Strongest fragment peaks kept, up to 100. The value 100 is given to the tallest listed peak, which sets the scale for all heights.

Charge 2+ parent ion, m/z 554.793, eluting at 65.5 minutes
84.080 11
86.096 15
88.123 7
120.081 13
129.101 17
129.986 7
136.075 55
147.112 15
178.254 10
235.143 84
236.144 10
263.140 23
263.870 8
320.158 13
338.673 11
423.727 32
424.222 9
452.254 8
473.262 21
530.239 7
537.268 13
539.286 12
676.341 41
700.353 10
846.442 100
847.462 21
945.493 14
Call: YVGIHSTGFK (0.99)
Molecular formula: C52H77N13O14; Share of listed intensity explained: 80%
Fragment assignments: 84.080 is immonium K-NH3 | 86.096 is immonium L/I | 120.081 is immonium F | 129.101 is y1-H2O | 136.075 is immonium Y | 147.112 is y1 | 235.143 is a2 | 263.140 is b2 | 320.158 is b3 | 338.673 is y6++ | 423.727 is y8++ | 452.254 is y4 | 473.262 is y9++ | 539.286 is y5 | 676.341 is y6 | 846.442 is y8

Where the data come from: Experimental condition: organism: Saccharomyces cerevisiae. Protein digestion was performed with trypsin. Fragmentation was carried out by HCD.